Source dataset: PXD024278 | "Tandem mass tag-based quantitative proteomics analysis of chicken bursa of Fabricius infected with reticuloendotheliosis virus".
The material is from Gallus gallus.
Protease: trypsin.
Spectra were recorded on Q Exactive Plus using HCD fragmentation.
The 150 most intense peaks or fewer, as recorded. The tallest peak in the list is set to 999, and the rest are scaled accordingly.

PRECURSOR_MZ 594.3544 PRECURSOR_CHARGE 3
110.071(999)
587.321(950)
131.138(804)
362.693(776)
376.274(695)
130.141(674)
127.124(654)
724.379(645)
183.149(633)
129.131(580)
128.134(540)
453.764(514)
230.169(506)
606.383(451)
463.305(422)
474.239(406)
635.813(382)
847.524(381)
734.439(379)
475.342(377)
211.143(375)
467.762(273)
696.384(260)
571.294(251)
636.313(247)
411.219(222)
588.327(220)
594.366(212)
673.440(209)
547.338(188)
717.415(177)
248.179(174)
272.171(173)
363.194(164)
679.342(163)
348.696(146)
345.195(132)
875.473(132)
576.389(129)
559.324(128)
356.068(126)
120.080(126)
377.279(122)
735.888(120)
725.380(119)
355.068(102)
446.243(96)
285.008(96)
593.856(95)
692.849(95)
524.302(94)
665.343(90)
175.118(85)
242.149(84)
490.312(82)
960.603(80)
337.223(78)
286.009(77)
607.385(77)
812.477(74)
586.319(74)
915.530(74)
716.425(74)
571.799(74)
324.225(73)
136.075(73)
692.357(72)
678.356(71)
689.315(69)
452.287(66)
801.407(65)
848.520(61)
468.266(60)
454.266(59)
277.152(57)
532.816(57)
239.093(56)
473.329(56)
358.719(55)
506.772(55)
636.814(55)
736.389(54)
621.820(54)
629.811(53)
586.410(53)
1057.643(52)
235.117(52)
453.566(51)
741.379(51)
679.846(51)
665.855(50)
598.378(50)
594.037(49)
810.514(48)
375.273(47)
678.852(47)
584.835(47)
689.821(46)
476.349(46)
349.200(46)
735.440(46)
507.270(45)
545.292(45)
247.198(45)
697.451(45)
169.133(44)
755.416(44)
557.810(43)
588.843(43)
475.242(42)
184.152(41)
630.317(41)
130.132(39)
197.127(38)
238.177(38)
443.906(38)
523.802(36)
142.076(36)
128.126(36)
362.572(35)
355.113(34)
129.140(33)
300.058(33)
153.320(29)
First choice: (+229.16)-DELHPLLQMVK(+229.16)
Confidence: 0.90
Could also be: none found
Modified residues: a TMT 6/10/11-plex tag on the N-terminus and a TMT 6/10/11-plex tag on K11 | Chemical formula: C75[13C]8H139N17[15N]2O21S | Error: +5.1 ppm | Backbone bonds with an ion: 10 of 10 | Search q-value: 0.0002 | Protein's organism: Gallus gallus
Ion assignments: 376.274 is y1, 475.342 is y2, 238.177 is y2++, 606.383 is y3, 734.439 is y4, 847.524 is y5, 960.603 is y6, 345.195 is b1, 474.239 is b2, 587.321 is b3, 724.379 is b4, 362.693 is b4++, 411.219 is b5++, 467.762 is b6++, 524.302 is b7++, 716.425 is y4-H2O, 717.415 is y4-NH3, 446.243 is a2, 559.324 is a3, 696.384 is a4, 183.149 is int PL-CO, 211.143 is int PL, 235.117 is int HP, 242.149 is int LQ, 324.225 is int PLL, 452.287 is int PLLQ, 110.071 is immonium H, 230.169 is intact tag, 127.124 is reporter ion, 128.126 is reporter ion, 128.134 is reporter ion, 129.131 is reporter ion, 129.140 is reporter ion, 130.132 is reporter ion, 130.141 is reporter ion, 131.138 is reporter ion, 184.152 is int PL-CO M+1, 363.194 is b4++ M+1, 377.279 is y1 M+1, 468.266 is b6++ M+1, 475.242 is b2 M+1, 476.349 is y2 M+1, 588.327 is b3 M+1, 607.385 is y3 M+1, 725.380 is b4 M+1, 735.440 is y4 M+1, 848.520 is y5 M+1